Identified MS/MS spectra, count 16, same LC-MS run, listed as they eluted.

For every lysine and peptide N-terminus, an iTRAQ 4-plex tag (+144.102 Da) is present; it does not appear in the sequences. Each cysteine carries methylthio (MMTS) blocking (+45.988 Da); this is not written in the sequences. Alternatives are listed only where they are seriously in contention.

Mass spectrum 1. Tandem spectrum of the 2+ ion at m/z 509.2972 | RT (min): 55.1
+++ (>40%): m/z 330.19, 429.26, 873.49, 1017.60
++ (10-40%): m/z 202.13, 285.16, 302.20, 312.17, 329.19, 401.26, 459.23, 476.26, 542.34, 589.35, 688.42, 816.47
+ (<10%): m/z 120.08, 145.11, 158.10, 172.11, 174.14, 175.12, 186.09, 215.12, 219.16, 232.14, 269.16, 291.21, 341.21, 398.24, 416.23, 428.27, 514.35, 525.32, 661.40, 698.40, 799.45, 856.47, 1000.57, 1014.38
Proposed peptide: GQVIFPGR
Estimated confidence: 99%
Modified residues: only the fixed ones | Elemental formula: C44[13C]3H76N13[15N]O11 | Precursor mass error: -8.9 ppm | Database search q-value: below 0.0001 | Protein match: Cytochrome c1 (petC, Q9KIW2) | Taxon: Acidithiobacillus ferrooxidans | Order not fixed by the main ion series: none
Peak identities: 1017.60 is precursor; 429.26 is b3; 330.19 is b2; 312.17 is y3-NH3; 589.35 is y5; 688.42 is y6; 476.26 is y4; 329.19 is y3; 542.34 is b4; 401.26 is a3; 302.20 is a2; 816.47 is y7; 459.23 is y4-NH3; 202.13 is b1; 174.14 is a1; 175.12 is y1; 514.35 is a4; 120.08 is imm. F; 799.45 is y7-NH3; 215.12 is y2-NH3; 525.32 is b4-NH3; 145.11 is intact tag; 232.14 is y2

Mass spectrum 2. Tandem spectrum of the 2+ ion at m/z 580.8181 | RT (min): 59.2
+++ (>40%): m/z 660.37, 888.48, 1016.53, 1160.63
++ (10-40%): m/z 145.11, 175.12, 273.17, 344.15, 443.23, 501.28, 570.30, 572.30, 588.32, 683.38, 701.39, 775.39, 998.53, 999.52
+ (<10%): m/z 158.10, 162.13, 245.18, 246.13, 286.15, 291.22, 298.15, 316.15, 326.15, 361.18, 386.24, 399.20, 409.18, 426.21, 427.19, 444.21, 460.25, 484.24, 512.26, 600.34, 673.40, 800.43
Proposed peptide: QLDSIVGER
Estimated confidence: 99%
Modified residues: only the fixed ones | Elemental formula: C46[13C]3H85N14[15N]O17 | Precursor mass error: -8.8 ppm | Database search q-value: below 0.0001 | Order not fixed by the main ion series: G7-E8
Peak identities: 660.37 is y6; 888.48 is y8; 273.17 is b1; 501.28 is b3; 145.11 is intact tag; 775.39 is y7; 588.32 is b4; 443.23 is y4-NH3; 572.30 is precursor-NH3^2; 570.30 is b4-H2O; 175.12 is y1; 344.15 is y3-NH3; 701.39 is b5; 683.38 is b5-H2O; 484.24 is b3-NH3; 460.25 is y4; 361.18 is y3; 245.18 is a1; 386.24 is b2; 673.40 is a5; 286.15 is y2-H2O

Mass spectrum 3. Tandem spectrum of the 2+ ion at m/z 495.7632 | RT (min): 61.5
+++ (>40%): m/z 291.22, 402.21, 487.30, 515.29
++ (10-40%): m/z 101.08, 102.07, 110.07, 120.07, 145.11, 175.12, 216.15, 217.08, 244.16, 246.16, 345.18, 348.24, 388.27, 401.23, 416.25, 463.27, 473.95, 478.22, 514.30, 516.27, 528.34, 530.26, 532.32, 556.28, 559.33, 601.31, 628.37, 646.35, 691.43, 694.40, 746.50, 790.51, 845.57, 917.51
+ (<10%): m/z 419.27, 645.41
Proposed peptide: AEGLLQDT
Estimated confidence: 99%
Modified residues: only the fixed ones | Elemental formula: C39[13C]3H71N10[15N]O16 | Precursor mass error: -3.3 ppm | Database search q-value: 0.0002 | Protein match: Glutathione transferase GstA (DN052_09320, A0A2W1K1U7) | Taxon: Acidithiobacillus ferrooxidans | Order not fixed by the main ion series: A1-E2, Q6-D7
Peak identities: 515.29 is b4; 402.21 is b3; 487.30 is a4; 345.18 is b2; 145.11 is intact tag; 628.37 is b5; 120.07 is y1; 217.08 is y2-H2O; 646.35 is y6

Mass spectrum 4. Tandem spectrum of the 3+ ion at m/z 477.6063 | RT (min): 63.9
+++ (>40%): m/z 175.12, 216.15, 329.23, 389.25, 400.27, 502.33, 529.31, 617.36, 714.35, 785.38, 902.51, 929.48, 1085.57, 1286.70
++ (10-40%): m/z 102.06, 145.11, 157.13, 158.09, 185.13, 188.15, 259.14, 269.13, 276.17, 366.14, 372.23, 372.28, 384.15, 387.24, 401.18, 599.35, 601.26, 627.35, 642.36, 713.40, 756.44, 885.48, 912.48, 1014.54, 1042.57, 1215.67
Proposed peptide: ALAEERDILTR
Estimated confidence: 99%
Modified residues: only the fixed ones | Elemental formula: C58[13C]3H107N18[15N]O20 | Precursor mass error: -2.8 ppm | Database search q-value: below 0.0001 | Order not fixed by the main ion series: none
Peak identities: 502.33 is y4; 617.36 is y5; 400.27 is b3; 175.12 is y1; 529.31 is b4; 389.25 is y3; 929.48 is b7; 216.15 is b1; 329.23 is b2; 902.51 is y7; 1085.57 is y9-NH3; 145.11 is intact tag; 259.14 is y2-NH3; 1215.67 is y10; 756.44 is y6-NH3; 157.13 is int(LA-CO); 276.17 is y2; 599.35 is y5-H2O; 1014.54 is y8-NH3; 885.48 is y7-NH3; 185.13 is int(LA); 188.15 is a1; 387.24 is y6^2; 401.18 is int(ERD); 158.09 is y1-NH3; 1042.57 is b8; 372.23 is y3-NH3; 372.28 is a3

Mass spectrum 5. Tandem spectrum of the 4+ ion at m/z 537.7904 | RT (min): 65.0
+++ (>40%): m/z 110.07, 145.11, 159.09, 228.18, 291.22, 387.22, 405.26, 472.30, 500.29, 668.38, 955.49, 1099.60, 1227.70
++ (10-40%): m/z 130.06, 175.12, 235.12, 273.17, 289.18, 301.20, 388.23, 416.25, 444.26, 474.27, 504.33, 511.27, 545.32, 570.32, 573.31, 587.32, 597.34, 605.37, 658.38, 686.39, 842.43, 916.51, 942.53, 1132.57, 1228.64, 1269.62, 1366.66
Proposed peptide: IGEGGKPGDEWETVNK
Estimated confidence: 90%
Modified residues: only the fixed ones | Elemental formula: C86[13C]9H150N23[15N]3O30 | Precursor mass error: +4.7 ppm | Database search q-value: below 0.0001 | Protein match: Chaperone protein HtpG (htpG, B5EQZ5) | Taxon: Acidithiobacillus ferrooxidans | Order not fixed by the main ion series: I1-E3, G4-D9, W11-E12
Peak identities: 405.26 is y2; 291.22 is y1; 145.11 is intact tag; 1099.60 is b9; 159.09 is imm. W; 388.23 is y2-NH3; 605.37 is y4; 1228.64 is b10; 504.33 is y3; 444.26 is b3

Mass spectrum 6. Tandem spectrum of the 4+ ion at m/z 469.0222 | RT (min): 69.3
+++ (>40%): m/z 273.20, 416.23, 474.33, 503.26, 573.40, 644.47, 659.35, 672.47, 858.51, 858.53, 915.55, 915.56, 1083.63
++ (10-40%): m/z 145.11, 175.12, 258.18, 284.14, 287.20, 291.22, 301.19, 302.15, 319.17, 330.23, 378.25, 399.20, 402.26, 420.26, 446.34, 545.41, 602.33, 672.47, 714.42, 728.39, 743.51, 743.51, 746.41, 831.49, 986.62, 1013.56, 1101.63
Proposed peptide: GKVVADGVSLGVSPGSR
Estimated confidence: 99%
Modified residues: only the fixed ones | Elemental formula: C75[13C]6H141N23[15N]2O25 | Precursor mass error: -4.0 ppm | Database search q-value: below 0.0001 | Order not fixed by the main ion series: G1-K2, V8-L10, G15-S16
Peak identities: 858.53 is b6; 416.23 is y4; 915.55 is b7; 659.35 is y7; 503.26 is y5; 474.33 is b2; 573.40 is b3; 672.47 is b4; 644.47 is a4; 399.20 is y4-NH3; 319.17 is y3; 287.20 is b3^2; 743.51 is b5; 446.34 is a2; 175.12 is y1; 145.11 is intact tag; 302.15 is y3-NH3; 602.33 is y6

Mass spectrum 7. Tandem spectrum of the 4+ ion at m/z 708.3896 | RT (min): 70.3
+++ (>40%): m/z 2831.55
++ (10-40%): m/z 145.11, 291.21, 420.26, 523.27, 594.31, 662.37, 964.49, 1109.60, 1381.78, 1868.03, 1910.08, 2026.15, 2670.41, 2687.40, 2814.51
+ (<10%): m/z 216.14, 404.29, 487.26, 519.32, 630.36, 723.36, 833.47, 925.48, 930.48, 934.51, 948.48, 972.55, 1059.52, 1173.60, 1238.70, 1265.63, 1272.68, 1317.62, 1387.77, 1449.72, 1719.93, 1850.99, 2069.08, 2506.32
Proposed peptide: YSQAVRDESLRPVGRPEVQVEK
Estimated confidence: 90%
Modified residues: only the fixed ones | Elemental formula: C117[13C]6H204N36[15N]2O38 | Precursor mass error: -1.7 ppm | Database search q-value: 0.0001 | Protein match: Trigger factor (tig, A0A179B7A1) | Taxon: Acidithiobacillus ferrooxidans | Order not fixed by the main ion series: Y1-Q3, V5-D7, E8-R11, P12-R15, P16-Q19
Peak identities: 964.49 is b7; 1381.78 is y11; 594.31 is b4; 145.11 is intact tag; 420.26 is y2; 291.21 is y1; 523.27 is b3; 2506.32 is y21-NH3; 630.36 is y4-NH3; 519.32 is y3; 972.55 is y7

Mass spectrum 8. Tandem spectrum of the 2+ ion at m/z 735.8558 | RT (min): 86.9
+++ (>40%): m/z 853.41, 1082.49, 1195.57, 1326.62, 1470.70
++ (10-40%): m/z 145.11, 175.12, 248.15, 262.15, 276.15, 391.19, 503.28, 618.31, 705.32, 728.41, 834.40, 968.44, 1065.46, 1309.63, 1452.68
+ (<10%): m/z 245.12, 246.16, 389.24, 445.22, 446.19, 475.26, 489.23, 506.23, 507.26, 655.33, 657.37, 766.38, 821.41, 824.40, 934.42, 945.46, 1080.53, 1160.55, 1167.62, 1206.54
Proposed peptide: MINDSFLDESR
Estimated confidence: 99%
Modified residues: only the fixed ones | Elemental formula: C59[13C]3H99N16[15N]O22S | Precursor mass error: +1.9 ppm | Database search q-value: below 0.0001 | Protein match: Uncharacterized protein (DN052_07110, A0A2W1KTW7) | Taxon: Acidithiobacillus ferrooxidans | Order not fixed by the main ion series: F6-L7
Peak identities: 1195.57 is y10; 853.41 is y7; 1082.49 is y9; 618.31 is b4; 276.15 is b1; 391.19 is y3; 262.15 is y2; 145.11 is intact tag; 968.44 is y8; 248.15 is a1; 503.28 is b3; 175.12 is y1; 834.40 is b6-H2O; 1065.46 is y9-NH3; 1080.53 is b8; 389.24 is b2; 766.38 is y6; 506.23 is y4

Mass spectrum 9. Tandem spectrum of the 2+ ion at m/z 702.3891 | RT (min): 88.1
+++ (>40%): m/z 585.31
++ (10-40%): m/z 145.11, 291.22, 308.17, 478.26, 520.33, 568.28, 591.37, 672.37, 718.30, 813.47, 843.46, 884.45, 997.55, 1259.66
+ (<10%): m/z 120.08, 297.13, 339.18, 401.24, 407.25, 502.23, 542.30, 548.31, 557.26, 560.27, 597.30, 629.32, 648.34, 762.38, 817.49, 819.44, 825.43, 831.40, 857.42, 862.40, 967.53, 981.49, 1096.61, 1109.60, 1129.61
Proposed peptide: YVLALDPAQNR
Estimated confidence: 99%
Modified residues: only the fixed ones | Elemental formula: C60[13C]3H102N17[15N]O18 | Precursor mass error: -3.8 ppm | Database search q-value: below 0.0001 | Protein match: tRNA-specific 2-thiouridylase MnmA (mnmA, B5ENY8) | Taxon: Acidithiobacillus ferrooxidans | Order not fixed by the main ion series: L5-D6, P7-R11
Peak identities: 585.31 is y5; 308.17 is b1; 520.33 is b3; 568.28 is y5-NH3; 997.55 is y9; 591.37 is b4; 884.45 is y8; 407.25 is b2; 1096.61 is y10

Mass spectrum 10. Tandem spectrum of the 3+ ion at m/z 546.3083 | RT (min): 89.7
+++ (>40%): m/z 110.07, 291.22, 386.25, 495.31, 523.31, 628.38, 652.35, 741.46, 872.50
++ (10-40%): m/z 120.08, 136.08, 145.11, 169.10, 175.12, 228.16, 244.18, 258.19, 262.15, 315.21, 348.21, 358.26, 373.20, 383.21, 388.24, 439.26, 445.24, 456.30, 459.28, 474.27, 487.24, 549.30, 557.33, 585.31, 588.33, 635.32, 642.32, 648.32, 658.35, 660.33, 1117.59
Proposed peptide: VAAHEIMIATPAIR
Estimated confidence: 99%
Modified residues: only the fixed ones | Elemental formula: C70[13C]3H125N20[15N]O19S | Precursor mass error: -13.5 ppm | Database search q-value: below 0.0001 | Order not fixed by the main ion series: A9-T10, P11-I13
Peak identities: 652.35 is b5; 386.25 is b3; 628.38 is y6; 495.31 is a4; 523.31 is b4; 872.50 is y8; 110.07 is imm. H; 741.46 is y7; 456.30 is y4; 439.26 is y4-NH3; 175.12 is y1; 315.21 is b2; 358.26 is a3; 549.30 is y10-NH3^2; 244.18 is b1

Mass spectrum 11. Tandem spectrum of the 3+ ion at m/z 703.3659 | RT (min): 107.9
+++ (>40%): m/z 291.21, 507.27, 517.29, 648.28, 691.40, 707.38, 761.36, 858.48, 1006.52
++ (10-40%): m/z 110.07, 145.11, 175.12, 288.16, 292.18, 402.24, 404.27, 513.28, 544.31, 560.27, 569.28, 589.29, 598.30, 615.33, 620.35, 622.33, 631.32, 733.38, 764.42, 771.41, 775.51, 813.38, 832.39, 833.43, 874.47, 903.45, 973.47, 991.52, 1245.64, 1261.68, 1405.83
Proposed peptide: MQEDIAAAQGELYAVQAR
Estimated confidence: 90%
Modified residues: only the fixed ones | Elemental formula: C87[13C]3H146N25[15N]O30S | Precursor mass error: +12.7 ppm | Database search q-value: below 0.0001 | Protein match: Chromosome partition protein Smc (smc, Q84HH3) | Taxon: Acidithiobacillus ferrooxidans | Order not fixed by the main ion series: M1-D4, A8-Q9, G10-L12, A14-A17
Peak identities: 648.28 is b4; 761.36 is b5; 707.38 is y6; 1006.52 is y9; 832.39 is b6; 544.31 is y5; 903.45 is b7; 175.12 is y1

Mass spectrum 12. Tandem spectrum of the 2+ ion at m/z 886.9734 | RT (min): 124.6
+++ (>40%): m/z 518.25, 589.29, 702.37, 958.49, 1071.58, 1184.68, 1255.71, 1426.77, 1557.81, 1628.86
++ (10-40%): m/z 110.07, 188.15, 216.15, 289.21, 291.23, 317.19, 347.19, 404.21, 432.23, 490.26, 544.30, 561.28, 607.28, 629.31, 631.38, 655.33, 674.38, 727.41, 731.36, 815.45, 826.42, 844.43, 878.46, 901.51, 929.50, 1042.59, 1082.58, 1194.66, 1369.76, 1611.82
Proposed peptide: AMGNALLNLGLEDAAR
Estimated confidence: 99%
Modified residues: only the fixed ones | Elemental formula: C72[13C]3H129N22[15N]O24S | Precursor mass error: -2.8 ppm | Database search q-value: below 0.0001 | Protein match: Alpha-1,4 glucan phosphorylase (DN052_05635, A0A2W1KJH2) | Taxon: Acidithiobacillus ferrooxidans | Order not fixed by the main ion series: G10-E12, A14-R16
Peak identities: 518.25 is b4; 589.29 is b5; 958.49 is y9; 1426.77 is y14; 1071.58 is y10; 702.37 is b6; 1557.81 is y15; 1184.68 is y11; 1255.71 is y12; 815.45 is b7; 317.19 is y3; 674.38 is a6; 731.36 is y7; 216.15 is b1; 1042.59 is b9; 929.50 is b8; 404.21 is b3; 347.19 is b2; 878.46 is precursor-NH3^2; 1369.76 is y13; 188.15 is a1; 432.23 is y4; 1194.66 is b11-H2O; 1082.58 is b10-NH3; 490.26 is a4; 901.51 is a8

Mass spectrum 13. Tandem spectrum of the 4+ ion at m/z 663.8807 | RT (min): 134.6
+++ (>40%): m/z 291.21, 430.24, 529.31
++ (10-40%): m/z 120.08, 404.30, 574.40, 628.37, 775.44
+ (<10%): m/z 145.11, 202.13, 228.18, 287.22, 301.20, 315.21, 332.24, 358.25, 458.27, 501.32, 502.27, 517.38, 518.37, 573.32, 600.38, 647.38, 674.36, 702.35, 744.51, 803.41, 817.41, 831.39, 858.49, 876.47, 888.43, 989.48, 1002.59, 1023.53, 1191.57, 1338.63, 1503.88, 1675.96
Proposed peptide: GLDVVFTTTAKNDEEGLGLLK
Estimated confidence: 99%
Modified residues: only the fixed ones | Elemental formula: C110[13C]9H198N27[15N]3O37 | Precursor mass error: +7.1 ppm | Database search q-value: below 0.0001 | Protein match: Large ribosomal subunit protein uL5 (rplE, A0A2W1K7E4) | Taxon: Acidithiobacillus ferrooxidans | Order not fixed by the main ion series: T9-A10, K11-D13, G16-L17
Peak identities: 430.24 is b3; 529.31 is b4; 291.21 is y1; 404.30 is y2; 628.37 is b5; 574.40 is y4; 120.08 is imm. F; 775.44 is b6; 315.21 is b2; 145.11 is intact tag; 501.32 is a4; 287.22 is a2; 858.49 is b7-H2O; 744.51 is y6; 517.38 is y3; 600.38 is a5; 202.13 is b1; 1503.88 is y11; 1675.96 is y13; 1002.59 is y8

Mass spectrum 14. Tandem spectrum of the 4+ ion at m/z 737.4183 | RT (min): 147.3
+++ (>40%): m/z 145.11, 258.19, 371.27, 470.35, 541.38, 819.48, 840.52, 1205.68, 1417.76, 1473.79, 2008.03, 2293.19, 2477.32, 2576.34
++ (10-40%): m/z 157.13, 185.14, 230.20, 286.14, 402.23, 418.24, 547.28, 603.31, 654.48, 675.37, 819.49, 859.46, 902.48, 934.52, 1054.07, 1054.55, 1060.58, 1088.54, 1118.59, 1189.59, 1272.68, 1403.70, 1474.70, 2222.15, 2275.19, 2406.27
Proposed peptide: LIVAIADVATYVRPDSALDKEAATR
Estimated confidence: 99%
Modified residues: only the fixed ones | Elemental formula: C125[13C]6H220N34[15N]2O40 | Precursor mass error: +0.4 ppm | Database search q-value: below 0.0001 | Protein match: Ribonuclease R (vacB, B7JBZ2) | Taxon: Acidithiobacillus ferrooxidans | Order not fixed by the main ion series: A9-R13, P14-L18, A22-R25
Peak identities: 2293.19 is y20; 819.48 is y6; 258.19 is b1; 541.38 is b4; 371.27 is b2; 2008.03 is y17; 1417.76 is y12; 470.35 is b3; 145.11 is intact tag; 2477.32 is y22; 2576.34 is y23; 840.52 is b7; 2222.15 is y19; 418.24 is y4; 934.52 is y7; 2406.27 is y21; 859.46 is y23^3; 1054.07 is y18^2; 230.20 is a1; 654.48 is b5; 547.28 is y5; 2275.19 is y20-H2O

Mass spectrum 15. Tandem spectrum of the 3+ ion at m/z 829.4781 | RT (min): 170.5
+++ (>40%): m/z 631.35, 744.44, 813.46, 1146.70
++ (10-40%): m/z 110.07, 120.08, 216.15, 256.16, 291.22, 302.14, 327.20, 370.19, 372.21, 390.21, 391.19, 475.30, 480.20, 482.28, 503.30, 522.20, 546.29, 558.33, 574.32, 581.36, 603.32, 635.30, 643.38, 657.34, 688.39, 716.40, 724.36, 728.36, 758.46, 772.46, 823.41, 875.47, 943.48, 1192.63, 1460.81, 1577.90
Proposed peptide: AALTGLTHGPELAALLPLIGEER
Estimated confidence: 90%
Modified residues: only the fixed ones | Elemental formula: C109[13C]3H188N29[15N]O33 | Precursor mass error: +4.0 ppm | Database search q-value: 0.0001 | Protein match: Glutamate--tRNA ligase 2 (gltX2, B5EL11) | Taxon: Acidithiobacillus ferrooxidans | Order not fixed by the main ion series: A2-G5, L6-T7, G9-E11, L12-L16, I19-R23
Peak identities: 813.46 is y7; 110.07 is imm. H; 558.33 is b5; 216.15 is b1; 716.40 is y6; 1192.63 is b11; 603.32 is y5; 772.46 is b7; 1577.90 is y15

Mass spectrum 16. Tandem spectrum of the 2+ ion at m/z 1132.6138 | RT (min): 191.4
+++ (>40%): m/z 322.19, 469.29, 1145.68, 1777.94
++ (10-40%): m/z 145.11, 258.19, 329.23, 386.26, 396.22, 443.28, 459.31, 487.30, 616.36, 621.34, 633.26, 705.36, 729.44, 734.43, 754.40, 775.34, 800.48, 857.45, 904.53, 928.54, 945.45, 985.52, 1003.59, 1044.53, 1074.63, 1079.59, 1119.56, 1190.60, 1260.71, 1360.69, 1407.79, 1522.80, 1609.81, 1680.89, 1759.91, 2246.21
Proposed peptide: LAGTPASDFDAAVAVLIADFR
Estimated confidence: 99%
Modified residues: only the fixed ones | Elemental formula: C100[13C]3H162N25[15N]O31 | Precursor mass error: +7.1 ppm | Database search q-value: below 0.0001 | Protein match: Transketolase (tkt-2, B7JBD0) | Taxon: Acidithiobacillus ferrooxidans | Order not fixed by the main ion series: A14-V15, I17-D19, F20-R21
Peak identities: 1777.94 is y17; 322.19 is y2; 1145.68 is y11; 469.29 is b4-H2O; 1407.79 is y13; 1260.71 is y12; 386.26 is b3; 487.30 is b4; 904.53 is y8; 1609.81 is y15; 1003.59 is y9; 459.31 is a4; 258.19 is b1; 1522.80 is y14; 1074.63 is y10; 857.45 is b8; 1680.89 is y16; 1119.56 is b10; 734.43 is y6; 1190.60 is b11; 329.23 is b2; 621.34 is y5; 633.26 is int(PASDFD); 1360.69 is b13; 1759.91 is y17-H2O

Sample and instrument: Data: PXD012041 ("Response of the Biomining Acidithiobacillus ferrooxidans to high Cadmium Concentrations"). This sample is of Acidithiobacillus ferrooxidans ATCC 53993 origin. Cells washed, sonicated; proteins precipitated, reduced (TCEP), alkylated (MMTS), trypsin-digested, iTRAQ 4-plex labelled (114 control, 115 adapted 100 mM CdSO4, 116 75 mM CdSO4 shock), pooled; nanoLC C18 250 min gradient, TripleTOF 5600 IDA. Recorded for this sample: strain: ATCC 53993; material: cells; itraq mix: control (114), adapted to 100 mM CdSO4 (115), 60 min shock in 75 mM CdSO4 (116). Proteins were cut into peptides with trypsin. MS instrument: TripleTOF 5600.